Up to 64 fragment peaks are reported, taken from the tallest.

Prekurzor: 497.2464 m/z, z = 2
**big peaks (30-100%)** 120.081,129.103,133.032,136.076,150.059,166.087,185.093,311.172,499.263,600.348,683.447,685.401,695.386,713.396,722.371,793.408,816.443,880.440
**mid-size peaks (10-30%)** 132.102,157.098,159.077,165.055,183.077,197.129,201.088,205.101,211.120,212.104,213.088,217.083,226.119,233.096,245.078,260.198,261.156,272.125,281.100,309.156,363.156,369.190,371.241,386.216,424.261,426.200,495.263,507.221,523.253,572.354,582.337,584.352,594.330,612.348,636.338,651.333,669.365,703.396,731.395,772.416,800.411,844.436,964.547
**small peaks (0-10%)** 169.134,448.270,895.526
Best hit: [Acetyl]-ASAARLTMM - 0.99
Modifications: acetylation on the N-terminus; Theoretical neutral mass: 992.4783 Da; Precursor mass error: -0.1 ppm; Explained intensity: 41%; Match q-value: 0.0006; Source protein: E3 ubiquitin-protein ligase TRIM21 (TRIM21, P19474); Observed mass: 992.478 Da
Matched peaks: 150.059 -> y1+ | 281.100 -> y2+ | 651.333 -> y5+ | 722.371 -> y6+ | 793.408 -> y7+ | 880.440 -> y8+ | 201.088 -> b2+ | 272.125 -> b3+ | 499.263 -> b5+ | 612.348 -> b6+ | 713.396 -> b7+ | 844.436 -> b8+ | 183.077 -> b2-H2O+ | 695.386 -> b7-H2O+ | 584.352 -> a6+ | 685.401 -> a7+ | 816.443 -> a8+ | 371.241 -> int(RLT) | 386.216 -> int(SAAR)

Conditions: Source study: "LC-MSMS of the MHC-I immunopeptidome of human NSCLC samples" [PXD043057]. Species: Homo sapiens. Sample conditions: material: lung tumor tissue; clinical group: non-small cell lung carcinoma; extract: MHC class I immunoprecipitation (W6/32), eluted peptides. Prep note: protease digestion skipped. The data come from orbitrap.